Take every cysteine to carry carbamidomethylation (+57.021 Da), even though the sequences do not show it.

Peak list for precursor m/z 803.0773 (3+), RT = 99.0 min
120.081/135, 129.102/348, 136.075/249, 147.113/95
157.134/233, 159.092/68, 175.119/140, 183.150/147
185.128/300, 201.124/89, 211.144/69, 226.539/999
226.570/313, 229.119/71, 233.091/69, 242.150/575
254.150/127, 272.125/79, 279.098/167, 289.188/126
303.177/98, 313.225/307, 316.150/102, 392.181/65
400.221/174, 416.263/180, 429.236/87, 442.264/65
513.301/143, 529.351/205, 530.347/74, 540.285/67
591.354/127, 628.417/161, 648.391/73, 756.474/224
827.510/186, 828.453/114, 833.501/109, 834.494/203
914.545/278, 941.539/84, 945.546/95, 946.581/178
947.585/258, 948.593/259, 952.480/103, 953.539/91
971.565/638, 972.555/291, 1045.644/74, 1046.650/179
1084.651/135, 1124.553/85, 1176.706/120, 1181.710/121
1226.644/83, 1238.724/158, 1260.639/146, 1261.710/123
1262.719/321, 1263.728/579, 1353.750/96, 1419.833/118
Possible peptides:
* YDILSVEDLVHEIFTAGPNFK (confidence 60%)
Peak identities:
120.081: Imm-F
129.102: y(1)-H2O
136.075: Imm-Y
147.113: y(1)
279.098: b(2)
392.181: b(3)
1260.639: y(11)

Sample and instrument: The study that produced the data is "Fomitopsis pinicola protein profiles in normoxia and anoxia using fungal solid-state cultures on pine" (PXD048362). Sample origin: Fomitopsis pinicola. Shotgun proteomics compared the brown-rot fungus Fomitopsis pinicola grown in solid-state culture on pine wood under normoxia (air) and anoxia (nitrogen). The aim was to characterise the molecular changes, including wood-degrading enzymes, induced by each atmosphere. The protease used was trypsin. MS used: Orbitrap Exploris 480.